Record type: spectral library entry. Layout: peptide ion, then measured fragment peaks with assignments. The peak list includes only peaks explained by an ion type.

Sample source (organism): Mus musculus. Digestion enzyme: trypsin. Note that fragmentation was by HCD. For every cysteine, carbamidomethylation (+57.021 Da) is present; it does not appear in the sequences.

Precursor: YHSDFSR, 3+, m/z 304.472
110.072	20	imm. H
112.087	3	imm. R-17
120.081	100	imm. F
136.076	20	imm. Y
157.109	1	y1-18
158.093	8	y1-17
175.119	22	y1
203.067	1	int. SD
205.114	1	y3^2
225.098	4	int. HS
244.141	3	y2-18
245.125	7	y2-17
252.098	2	b4^2
262.151	84	y2
273.135	6	a2
301.129	36	b2
322.115	2	int. HSD-18
340.125	9	int. HSD
365.667	3	y6-18^2
370.151	2	b3-18
374.672	2	y6^2
388.162	8	b3
391.209	3	y3-18
409.219	10	y3
485.178	4	b4-18
503.189	15	b4
506.237	1	y4-18
524.247	1	y4
593.268	2	y5-18
611.279	2	y5
Probability correct: 0.99

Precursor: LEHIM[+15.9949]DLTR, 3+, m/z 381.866
102.055	17	imm. E
110.072	100	imm. H
112.087	10	imm. R-17
158.093	25	y1-17
175.119	94	y1
186.124	5	y3-18^2
215.139	19	a2
259.140	14	y2-17
276.167	94	y2
362.182	39	b3-18
380.193	85	b3
389.251	78	y3
419.232	30	y7-64^2
451.231	37	y7^2
483.754	16	y8-64^2
487.252	5	y4-17
493.278	15	b4
504.278	78	y4
506.748	62	y8-18^2
515.752	24	y8^2
587.315	87	y5-64
640.311	4	b5
651.313	66	y5
700.399	91	y6-64
755.340	19	b6
764.398	61	y6
Probability correct: 0.99

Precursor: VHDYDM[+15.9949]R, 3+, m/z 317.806
110.072	70	imm. H
112.087	16	imm. R-17
136.076	100	imm. Y
158.093	11	y1-17
175.119	74	y1
209.140	4	a2
237.135	52	b2
258.156	65	y2-64
322.155	44	y2
334.152	14	b3-18
352.162	82	b3
373.183	42	y3-64
416.157	4	int. HDY
419.170	10	y3-18
437.182	21	y3
487.230	6	a4
515.227	4	b4
531.185	4	int. HDYD
536.250	4	y4-64
630.253	6	b5
651.275	11	y5-64
Probability correct: 0.95

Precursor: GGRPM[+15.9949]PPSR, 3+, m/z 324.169
104.053	6	imm. M
112.087	13	imm. R-17
115.051	6	b2
157.109	5	y1-18
158.093	14	y1-17
175.119	70	y1
228.632	10	y4^2
258.124	18	b5^2
262.151	9	y2
271.151	30	b3
302.835	100	prec-64^3
311.183	7	int. GRP
341.194	3	y3-18
342.178	6	y3-17
359.204	59	y3
425.239	8	y8-64^2
438.247	3	y4-18
439.231	7	y4-17
451.242	11	b5-64
456.257	79	y4
457.238	8	y8^2
515.240	21	b5
Probability correct: 0.99